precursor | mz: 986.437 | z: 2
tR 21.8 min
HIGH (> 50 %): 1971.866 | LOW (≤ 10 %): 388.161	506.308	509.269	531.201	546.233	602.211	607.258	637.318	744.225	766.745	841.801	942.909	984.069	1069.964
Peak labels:
- b5, 531.201
- y5, 637.318
- precursor, 1971.866
Suggested sequence: ASNEEATYAPDWHHSTR (confidence 60%)
Precursor neutral mass: 1970.859 Da

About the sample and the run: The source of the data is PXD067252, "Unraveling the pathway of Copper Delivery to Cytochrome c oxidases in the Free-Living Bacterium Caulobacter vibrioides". The biological material was derived from Caulobacter vibrioides NA1000. Sample conditions: strain: NA1000; material: whole cells. The enzyme used for digestion was trypsin. Acquisition instrument: timsTOF Pro.